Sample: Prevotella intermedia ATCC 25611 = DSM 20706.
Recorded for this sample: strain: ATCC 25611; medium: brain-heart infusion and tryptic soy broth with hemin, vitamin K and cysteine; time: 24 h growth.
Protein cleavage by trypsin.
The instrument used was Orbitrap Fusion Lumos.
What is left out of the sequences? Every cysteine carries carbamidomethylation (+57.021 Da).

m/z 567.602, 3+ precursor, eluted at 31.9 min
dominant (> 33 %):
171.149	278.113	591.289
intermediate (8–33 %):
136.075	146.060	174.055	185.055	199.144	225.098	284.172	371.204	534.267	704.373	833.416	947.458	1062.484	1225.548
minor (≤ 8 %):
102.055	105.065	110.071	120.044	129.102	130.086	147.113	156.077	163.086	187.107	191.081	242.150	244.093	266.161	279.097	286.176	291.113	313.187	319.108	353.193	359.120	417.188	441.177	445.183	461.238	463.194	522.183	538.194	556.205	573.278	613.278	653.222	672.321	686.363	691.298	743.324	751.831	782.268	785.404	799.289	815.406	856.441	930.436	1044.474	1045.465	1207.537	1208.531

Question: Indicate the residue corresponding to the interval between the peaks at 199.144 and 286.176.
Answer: The difference is 87.032, which corresponds to serine (S), residue mass 87.032.

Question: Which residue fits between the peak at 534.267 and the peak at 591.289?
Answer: Delta = 57.022; match: glycine (G) (residue mass 57.021).

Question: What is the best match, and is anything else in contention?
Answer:
* VVSW(+3.99)YDNEIGYSHK | 90%

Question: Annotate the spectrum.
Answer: 102.055 imm. E, 110.071 imm. H, 129.102 y1-H2O+, 130.086 y1-NH3+, 136.075 imm. Y, 147.113 y1+, 171.149 a2+, 187.107 VS internal, 199.144 b2+, 225.098 SH internal, 244.093 NE internal, 266.161 y2-H2O+, 278.113 SW(+3.99) internal, 279.097 YD internal, 284.172 y2+, 286.176 b3+, 353.193 y3-H2O+, 359.120 DNE internal, 371.204 y3+, 441.177 SW(+3.99)Y internal, 445.183 GYSH internal, 522.183 YDNE internal, 534.267 y4+, 556.205 SW(+3.99)YD internal, 573.278 y5-H2O+, 591.289 y5+, 613.278 y10++, 686.363 y6-H2O+, 704.373 y6+, 743.324 y12-NH3++, 751.831 y12++, 815.406 y7-H2O+, 833.416 y7+, 930.436 y8-NH3+, 947.458 y8+, 1044.474 y9-H2O+, 1045.465 y9-NH3+, 1062.484 y9+, 1207.537 y10-H2O+, 1208.531 y10-NH3+, 1225.548 y10+

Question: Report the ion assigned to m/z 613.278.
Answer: The peak at m/z 613.278 is y10++: the last 10 residues (YDNEIGYSHK), charge 2+.

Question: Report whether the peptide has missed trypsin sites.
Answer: Zero.

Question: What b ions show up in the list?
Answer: b2 and b3.